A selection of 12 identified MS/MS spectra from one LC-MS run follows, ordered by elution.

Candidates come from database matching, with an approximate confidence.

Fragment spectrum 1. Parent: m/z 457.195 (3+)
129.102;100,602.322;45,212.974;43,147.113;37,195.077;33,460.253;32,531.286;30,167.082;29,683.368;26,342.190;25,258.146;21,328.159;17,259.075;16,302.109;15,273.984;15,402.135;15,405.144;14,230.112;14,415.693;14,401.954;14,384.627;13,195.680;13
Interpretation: EM[Oxidation]DQTM[Oxidation]AANAQK 90%
Mods: oxidation on M2 and oxidation on M6 | Elemental formula: C52H88N16O23S2 | Organism: Bos taurus | Stretches of unproven order: E1-M6, N9-Q11
Peak assignments:
- 129.102: y1-H2O
- 602.322: y6
- 147.113: y1
- 460.253: y4
- 531.286: y5
- 258.146: y2-NH3
- 328.159: internal-AANA
- 259.075: b2-H2O

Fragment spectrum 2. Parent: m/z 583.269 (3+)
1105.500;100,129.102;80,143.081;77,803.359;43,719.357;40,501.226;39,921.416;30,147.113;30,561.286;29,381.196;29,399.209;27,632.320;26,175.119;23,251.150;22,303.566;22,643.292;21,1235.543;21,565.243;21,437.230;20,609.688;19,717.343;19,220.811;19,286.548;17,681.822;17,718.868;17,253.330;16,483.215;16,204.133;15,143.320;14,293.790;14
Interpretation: AAGDAKEPSSDSAEDVAK 99%
Mods: none | Elemental formula: C70H114N20O32 | Organism: Bos taurus | Stretches of unproven order: G3-D4, K6-E7, P8-S9, S10-D11, E14-A17
Peak assignments:
- 1105.500: y11
- 129.102: y1-H2O
- 143.081: b2
- 803.359: y16++
- 719.357: y7
- 921.416: y9
- 147.113: y1
- 561.286: y5
- 632.320: y6
- 717.343: y14++
- 681.822: y13++

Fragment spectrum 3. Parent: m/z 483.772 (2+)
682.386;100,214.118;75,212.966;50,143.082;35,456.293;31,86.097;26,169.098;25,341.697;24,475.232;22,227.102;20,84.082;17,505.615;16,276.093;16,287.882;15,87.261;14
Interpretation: AAAAPEPLAR 90%
Mods: none | Elemental formula: C42H71N13O13 | Organism: Bos taurus | Stretches of unproven order: P5-E6, P7-R10
Peak assignments:
- 682.386: y6
- 214.118: b3
- 143.082: b2
- 456.293: y4
- 86.097: imm L/I
- 169.098: internal-AP
- 341.697: y6++
- 227.102: internal-PE

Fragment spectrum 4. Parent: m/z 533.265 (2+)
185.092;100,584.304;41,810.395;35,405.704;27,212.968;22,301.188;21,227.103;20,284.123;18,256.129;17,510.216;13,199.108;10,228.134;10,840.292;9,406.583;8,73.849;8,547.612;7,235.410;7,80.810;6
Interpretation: [Acetyl]-AAAPEPGEPGK 90%
Mods: acetylation on the N-terminus | Elemental formula: C46H72N12O17 | Organism: Bos taurus | Stretches of unproven order: A1-A2, P4-E5, P6-E8, P9-K11
Peak assignments:
- 185.092: b2
- 584.304: y6
- 810.395: y8
- 405.704: y8++
- 301.188: y3
- 227.103: internal-PE
- 284.123: internal-EPG
- 256.129: b3
- 510.216: internal-PEPGE
- 199.108: internal-PE-CO
- 228.134: a3

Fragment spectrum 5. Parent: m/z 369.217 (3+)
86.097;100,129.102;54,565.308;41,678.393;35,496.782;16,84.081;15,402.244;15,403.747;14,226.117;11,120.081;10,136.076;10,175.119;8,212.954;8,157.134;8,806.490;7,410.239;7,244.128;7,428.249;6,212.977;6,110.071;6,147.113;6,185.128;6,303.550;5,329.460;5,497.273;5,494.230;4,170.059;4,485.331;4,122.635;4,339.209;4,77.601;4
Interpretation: LADKLYNLR 99%
Mods: none | Elemental formula: C50H84N14O14 | Organism: Bos taurus | Stretches of unproven order: N7-L8
Peak assignments:
- 86.097: imm L/I
- 565.308: y4
- 678.393: y5
- 496.782: y8++
- 84.081: imm K-NH3
- 402.244: y3
- 403.747: y6++
- 136.076: imm Y
- 175.119: y1
- 157.134: a2
- 806.490: y6
- 410.239: b4-H2O
- 244.128: internal-DK
- 428.249: b4
- 185.128: b2

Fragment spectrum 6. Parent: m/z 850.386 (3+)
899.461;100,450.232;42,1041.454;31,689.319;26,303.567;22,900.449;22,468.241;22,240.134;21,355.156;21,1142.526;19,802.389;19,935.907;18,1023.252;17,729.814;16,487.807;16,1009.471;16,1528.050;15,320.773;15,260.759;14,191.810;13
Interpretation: [Gln->pyro-Glu]-QKDIFAM[Oxidation]DDKSENEPIENEAAR 90%
Mods: cyclisation to pyroglutamate on the N-terminus and oxidation on M7 | Elemental formula: C106H165N29O42S | Stretches of unproven order: Q1-K2, F5-E12, N13-E14, P15-I16, E17-R22
Peak assignments:
- 899.461: y8
- 450.232: y8++
- 1041.454: y18++
- 689.319: y6
- 468.241: b4
- 240.134: b2
- 355.156: b3
- 1142.526: y10

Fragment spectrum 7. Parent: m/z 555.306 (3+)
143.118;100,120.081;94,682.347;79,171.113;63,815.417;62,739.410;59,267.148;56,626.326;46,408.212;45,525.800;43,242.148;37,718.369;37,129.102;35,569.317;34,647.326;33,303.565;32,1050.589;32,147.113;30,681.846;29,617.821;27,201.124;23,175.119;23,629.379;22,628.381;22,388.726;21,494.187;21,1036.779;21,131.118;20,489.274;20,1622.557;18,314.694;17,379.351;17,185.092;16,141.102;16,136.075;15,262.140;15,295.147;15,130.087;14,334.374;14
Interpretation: GLIQDSPTILHQVDK 99%
Mods: none | Elemental formula: C73H122N20O24 | Organism: Bos taurus | Stretches of unproven order: G1-L2, I3-D5, P7-I9, H11-V13
Peak assignments:
- 143.118: a2
- 682.347: y12-NH3++
- 171.113: b2
- 739.410: y6
- 626.326: y5
- 525.800: y9++
- 242.148: internal-IQ
- 129.102: y1-H2O
- 569.317: y10++
- 1050.589: y9
- 147.113: y1
- 617.821: y11-H2O++
- 185.092: internal-SP
- 262.140: y2
- 130.087: y1-NH3

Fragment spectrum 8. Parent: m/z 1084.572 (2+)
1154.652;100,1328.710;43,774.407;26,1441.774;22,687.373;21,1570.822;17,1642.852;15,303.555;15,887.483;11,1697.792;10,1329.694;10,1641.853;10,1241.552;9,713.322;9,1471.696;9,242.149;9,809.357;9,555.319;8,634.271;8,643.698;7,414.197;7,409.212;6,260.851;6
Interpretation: LGDAGLAELC[Propionamide]PGLLSPSSQLR 90%
Mods: propionamide on C10 | Elemental formula: C93H158N26O31S | Organism: Bos taurus | Stretches of unproven order: L1-G5, P11-L13, P16-R21
Peak assignments:
- 1154.652: y11
- 1328.710: y12
- 774.407: y7
- 1441.774: y13
- 687.373: y6
- 1570.822: y14
- 1642.852: y15 13C
- 887.483: y8
- 1641.853: y15
- 242.149: internal-QL
- 414.197: b5

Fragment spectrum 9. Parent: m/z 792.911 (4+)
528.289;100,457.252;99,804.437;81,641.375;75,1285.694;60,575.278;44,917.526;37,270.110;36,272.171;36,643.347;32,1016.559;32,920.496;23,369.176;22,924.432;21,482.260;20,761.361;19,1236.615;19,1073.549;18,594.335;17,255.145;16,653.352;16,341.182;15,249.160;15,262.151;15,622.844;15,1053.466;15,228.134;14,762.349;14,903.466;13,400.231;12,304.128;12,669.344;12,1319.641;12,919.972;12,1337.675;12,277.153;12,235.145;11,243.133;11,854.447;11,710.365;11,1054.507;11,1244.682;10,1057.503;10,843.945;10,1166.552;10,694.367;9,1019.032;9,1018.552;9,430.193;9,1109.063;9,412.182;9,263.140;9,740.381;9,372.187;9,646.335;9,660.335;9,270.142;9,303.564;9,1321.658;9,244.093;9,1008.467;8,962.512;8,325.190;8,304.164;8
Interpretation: KNEPLASYLGYTVSSATTPGDVLYIAGQPR 99%
Mods: none | Elemental formula: C142H222N36O46 | Organism: Bos taurus | Stretches of unproven order: K1-E3, P4-A6, V13-T18, P19-V22, P29-R30
Peak assignments:
- 528.289: y5
- 457.252: y4
- 804.437: y7
- 641.375: y6
- 1285.694: y12
- 917.526: y8
- 270.110: internal-PGD
- 272.171: y2
- 643.347: y12++
- 1016.559: b9
- 369.176: internal-PGDV
- 482.260: internal-PGDVL
- 1236.615: b11
- 1073.549: b10
- 255.145: y2-NH3
- 653.352: b6
- 249.160: internal-YL-CO
- 903.466: b8
- 400.231: y3
- 669.344: b12++
- 1319.641: b12-H2O
- 1337.675: b12
- 277.153: internal-YL
- 710.365: b13-NH3++
- 740.381: b7
- 372.187: b3
- 660.335: b12-H2O++
- 244.093: internal-NE

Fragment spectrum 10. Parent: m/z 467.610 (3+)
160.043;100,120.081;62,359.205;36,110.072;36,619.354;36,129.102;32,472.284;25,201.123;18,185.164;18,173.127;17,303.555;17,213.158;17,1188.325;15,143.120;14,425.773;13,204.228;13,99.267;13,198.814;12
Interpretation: IVVELVEFISPR 90%
Mods: none | Elemental formula: C66H109N15O18 | Organism: Bos taurus | Stretches of unproven order: I1-V2, V3-E7, S10-R12
Peak assignments:
- 120.081: imm F
- 359.205: y3
- 619.354: y5
- 472.284: y4
- 185.164: a2
- 213.158: b2

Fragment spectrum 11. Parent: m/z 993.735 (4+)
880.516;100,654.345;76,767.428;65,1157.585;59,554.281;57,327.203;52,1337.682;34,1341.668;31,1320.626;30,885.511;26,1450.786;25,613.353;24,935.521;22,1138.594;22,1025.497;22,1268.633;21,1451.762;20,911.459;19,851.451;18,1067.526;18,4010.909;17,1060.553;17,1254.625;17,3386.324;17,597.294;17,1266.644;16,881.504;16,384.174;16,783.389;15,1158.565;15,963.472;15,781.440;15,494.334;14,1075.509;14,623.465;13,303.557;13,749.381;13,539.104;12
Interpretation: LVNLGC[Propionamide]AMGHPSFVM[Oxidation]SNSFTNQVLAQIELWTHPDK 85%
Mods: propionamide on C6 and oxidation on M15 | Elemental formula: C176H271N47O52S3 | Organism: Bos taurus | Stretches of unproven order: L1-N3, L4-H10, P11-V14, M15-V23, E28-L29, T31-K35
Peak assignments:
- 327.203: b3
- 1337.682: y11
- 1450.786: y12
- 1138.594: y9
- 1025.497: y8
- 1067.526: b10
- 597.294: y5
- 1266.644: y10
- 783.389: y6
- 749.381: b14++

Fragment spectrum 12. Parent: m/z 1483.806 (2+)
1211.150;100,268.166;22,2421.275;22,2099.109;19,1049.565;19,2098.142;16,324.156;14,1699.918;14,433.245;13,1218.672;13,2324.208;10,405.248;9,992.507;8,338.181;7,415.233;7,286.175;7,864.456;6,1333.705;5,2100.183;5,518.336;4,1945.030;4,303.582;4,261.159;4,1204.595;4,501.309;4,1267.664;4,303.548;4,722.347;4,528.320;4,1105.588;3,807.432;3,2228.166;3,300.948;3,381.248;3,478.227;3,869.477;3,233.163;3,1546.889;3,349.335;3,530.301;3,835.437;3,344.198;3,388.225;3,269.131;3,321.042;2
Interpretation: ATLFLPPEPGPFPGIVDILGAGGGLLEYR 90%
Mods: none | Elemental formula: C141H216N32O38 | Organism: Bos taurus | Stretches of unproven order: A1-L3, P7-E8, P9-F12, P13-V16, G20-A21, G23-E27, Y28-R29
Peak assignments:
- 1211.150: y24++
- 268.166: b3-H2O
- 2421.275: y24
- 1049.565: y21++
- 2098.142: y21
- 324.156: internal-PPE
- 1699.918: y17
- 433.245: b4
- 1218.672: y12
- 2324.208: y23
- 405.248: a4
- 992.507: y10
- 338.181: y2
- 415.233: b4-H2O
- 286.175: b3
- 864.456: y8
- 1333.705: y13
- 261.159: internal-LF
- 1267.664: b12
- 528.320: b5-H2O
- 1105.588: y11
- 807.432: y7
- 478.227: internal-PPEPG
- 869.477: b8
- 233.163: internal-LF-CO

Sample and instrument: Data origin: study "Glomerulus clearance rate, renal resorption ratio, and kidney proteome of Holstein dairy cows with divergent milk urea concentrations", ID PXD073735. The biological source of the sample is Bos taurus. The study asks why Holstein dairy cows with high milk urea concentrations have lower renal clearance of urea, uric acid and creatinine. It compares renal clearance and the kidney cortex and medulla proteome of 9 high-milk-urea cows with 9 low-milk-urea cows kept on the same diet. Sample conditions: strain: German Holstein; material: kidney cortex and medulla; medium: total mixed ration, 15% crude protein. The enzyme used for digestion was trypsin. Data were collected on Q Exactive HF.